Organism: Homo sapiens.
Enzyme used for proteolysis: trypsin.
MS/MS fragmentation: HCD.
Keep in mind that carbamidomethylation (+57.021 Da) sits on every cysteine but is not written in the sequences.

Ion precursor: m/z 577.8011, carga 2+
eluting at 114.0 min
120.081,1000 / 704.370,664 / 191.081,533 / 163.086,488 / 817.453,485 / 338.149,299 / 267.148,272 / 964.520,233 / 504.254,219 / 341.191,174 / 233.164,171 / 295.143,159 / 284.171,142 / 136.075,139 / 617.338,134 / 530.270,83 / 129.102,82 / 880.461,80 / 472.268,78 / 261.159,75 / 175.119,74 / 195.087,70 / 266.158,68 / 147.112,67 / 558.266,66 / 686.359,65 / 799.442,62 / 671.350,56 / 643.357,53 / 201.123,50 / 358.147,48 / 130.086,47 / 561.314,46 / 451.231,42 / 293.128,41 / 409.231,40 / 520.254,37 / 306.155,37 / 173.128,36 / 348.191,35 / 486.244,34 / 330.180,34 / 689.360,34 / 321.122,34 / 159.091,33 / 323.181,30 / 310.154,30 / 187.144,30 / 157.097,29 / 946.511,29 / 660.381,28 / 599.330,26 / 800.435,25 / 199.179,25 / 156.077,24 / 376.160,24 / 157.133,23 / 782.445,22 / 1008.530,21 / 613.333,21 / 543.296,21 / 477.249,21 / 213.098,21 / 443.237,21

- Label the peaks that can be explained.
  147.112 = y1, 284.171 = y2, 341.191 = y3, 504.254 = y4, 617.338 = y5, 704.370 = y6, 817.453 = y7, 409.231 = y7++, 964.520 = y8, 191.081 = b1, 338.149 = b2, 451.231 = b3, 129.102 = y1-H2O, 130.086 = y1-NH3, 266.158 = y2-H2O, 323.181 = y3-H2O, 486.244 = y4-H2O, 686.359 = y6-H2O, 799.442 = y7-H2O, 946.511 = y8-H2O, 520.254 = b4-H2O, 163.086 = a1, 310.154 = a2, 173.128 = int LS-CO, 195.087 = int GH, 201.123 = int LS, 233.164 = int FL-CO, 261.159 = int FL, 330.180 = int FLS-H2O, 348.191 = int FLS, 358.147 = int YGH, 120.081 = imm F, 136.075 = imm Y

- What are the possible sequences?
  [Carbamyl]-FFLSLYGHK (99%)

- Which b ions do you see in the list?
  b1, b2 and b3.

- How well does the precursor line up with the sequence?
  The calculated value is m/z 577.8033, and the resulting error is -3.8 ppm.

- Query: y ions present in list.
  y1, y2, y3, y4, y5, y6, y7 and y8.